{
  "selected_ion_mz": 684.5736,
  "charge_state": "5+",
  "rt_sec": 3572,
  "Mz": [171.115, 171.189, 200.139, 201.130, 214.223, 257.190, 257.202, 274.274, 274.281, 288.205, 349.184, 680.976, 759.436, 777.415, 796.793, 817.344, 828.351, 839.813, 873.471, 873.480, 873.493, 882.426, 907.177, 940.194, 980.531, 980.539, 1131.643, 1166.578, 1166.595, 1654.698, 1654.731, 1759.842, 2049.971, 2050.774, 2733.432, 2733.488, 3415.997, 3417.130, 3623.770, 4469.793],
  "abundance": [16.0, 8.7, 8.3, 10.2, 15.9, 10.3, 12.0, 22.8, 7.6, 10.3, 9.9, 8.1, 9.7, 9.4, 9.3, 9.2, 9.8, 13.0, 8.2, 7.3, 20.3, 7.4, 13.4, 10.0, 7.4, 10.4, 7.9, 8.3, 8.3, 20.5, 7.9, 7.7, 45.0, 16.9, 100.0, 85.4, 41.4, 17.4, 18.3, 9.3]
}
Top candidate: GSQTGGIVTTEAPIHVSNVQLVVEKDGNKVVSR, 0.60
Labelled peaks: y_25+++ = 907.18; y_23+++ = 839.81; y_26+++ = 940.19; y_7 = 759.44; y_22+++ = 796.79; prec-H2O^5 = 680.98; y_10 = 1131.64; y_24+++ = 873.48

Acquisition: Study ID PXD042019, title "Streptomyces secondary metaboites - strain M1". The sample under study is from Streptomyces globisporus. A Streptomyces globisporus isolate (strain M1) from the rhizosphere of a traditional medicinal plant was characterised as a source of antimicrobial secondary metabolites. Its intracellular proteome from mycelium of a three-day broth culture was profiled by a single label-free shotgun proteomics run. Recorded for this sample: strain: M1 (rhizosphere isolate); material: mycelium (intracellular proteins); time: 3 days; extract: tryptic/Lys-C peptides of TCA-precipitated protein. Proteins were subjected to digestion with trypsin. Measurements were performed with TripleTOF 5600 as the instrument.